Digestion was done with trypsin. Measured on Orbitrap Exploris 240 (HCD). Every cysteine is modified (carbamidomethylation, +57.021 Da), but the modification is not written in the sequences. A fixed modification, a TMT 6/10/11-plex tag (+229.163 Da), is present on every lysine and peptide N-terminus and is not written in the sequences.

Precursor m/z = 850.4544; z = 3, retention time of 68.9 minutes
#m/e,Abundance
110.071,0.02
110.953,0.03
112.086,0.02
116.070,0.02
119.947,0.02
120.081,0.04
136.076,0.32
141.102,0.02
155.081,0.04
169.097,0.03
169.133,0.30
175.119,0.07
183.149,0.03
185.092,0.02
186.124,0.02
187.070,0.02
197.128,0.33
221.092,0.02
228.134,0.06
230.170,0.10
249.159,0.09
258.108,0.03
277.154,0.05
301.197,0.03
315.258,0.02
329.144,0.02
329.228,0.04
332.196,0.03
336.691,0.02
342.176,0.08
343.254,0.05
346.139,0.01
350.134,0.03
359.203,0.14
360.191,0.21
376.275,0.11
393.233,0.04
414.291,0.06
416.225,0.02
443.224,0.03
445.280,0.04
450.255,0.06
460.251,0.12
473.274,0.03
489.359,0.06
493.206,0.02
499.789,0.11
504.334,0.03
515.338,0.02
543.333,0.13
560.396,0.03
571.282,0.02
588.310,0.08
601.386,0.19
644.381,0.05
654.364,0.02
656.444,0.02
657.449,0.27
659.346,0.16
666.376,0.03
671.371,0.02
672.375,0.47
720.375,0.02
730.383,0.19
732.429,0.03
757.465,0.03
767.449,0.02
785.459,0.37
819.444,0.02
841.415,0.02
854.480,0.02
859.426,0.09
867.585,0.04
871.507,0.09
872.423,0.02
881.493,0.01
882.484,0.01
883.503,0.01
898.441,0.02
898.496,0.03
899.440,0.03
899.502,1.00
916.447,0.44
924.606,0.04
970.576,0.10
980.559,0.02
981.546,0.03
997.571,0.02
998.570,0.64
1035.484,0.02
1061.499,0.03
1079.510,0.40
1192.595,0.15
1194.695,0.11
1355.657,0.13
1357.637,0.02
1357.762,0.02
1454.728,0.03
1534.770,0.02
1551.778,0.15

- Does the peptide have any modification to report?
  No.

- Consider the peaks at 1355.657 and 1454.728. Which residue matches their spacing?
  That is a gap of 99.071, so it matches valine (V) (residue mass 99.068).

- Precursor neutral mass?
  That works out to 2548.341 Da: (m/z − 1.00728) × 3.

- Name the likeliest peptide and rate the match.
  LAEELNVPVYLYGEAAQTPSR
Chance of being right: 0.99
Alternatives: nothing close

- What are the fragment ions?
  b6 899.502 | b7 998.570 | b4 672.375 | y9 916.447 | y10 1079.510 | b5 785.459 | int. VP 197.128 | imm Y 136.076 | int. VP-CO 169.133 | int. PVY 360.191 | y7 730.383 | y6 659.346 | y14 1551.778 | y11 1192.595 | y3 359.203 | b3 543.333 | y12 1355.657 | y4 460.251 | b9 1194.695 | a7 970.576 | intact tag 230.170 | a6 871.507 | y8 859.426 | int. YL-CO 249.159 | y5 588.310 | y3-NH3 342.176 | y1 175.119 | b2 414.291 | int. LN 228.134 | b1 343.254 | a4 644.381 | int. YL 277.154 | int. PVYL 473.274 | a5 757.465 | int. GEA 258.108 | y13 1454.728 | int. YGE 350.134 | y10-H2O 1061.499 | b7-NH3 981.546 | y9-H2O isotope 899.440 | y4-NH3 443.224 | y9-H2O 898.441 | b5-H2O 767.449 | b7-H2O 980.559 | int. PS 185.092 | int. YG 221.092 | y5-NH3 571.282 | b10 1357.762 | y8-H2O 841.415 | a3 515.338 | a1 315.258 | imm R-NH3 112.086 | int. GE 187.070 | int. GEAA 329.144 | b4-H2O 654.364 | b6-NH3 882.484 | b6-H2O 881.493

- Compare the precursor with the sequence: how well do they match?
  A theoretical m/z of 850.4531 puts the error at +1.5 ppm.

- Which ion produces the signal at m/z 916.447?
  m/z 916.447 represents y9, namely the last 9 residues (GEAAQTPSR), charge 1+.

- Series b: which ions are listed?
  b1, b2, b3, b4, b5, b6, b7, b9 and b10.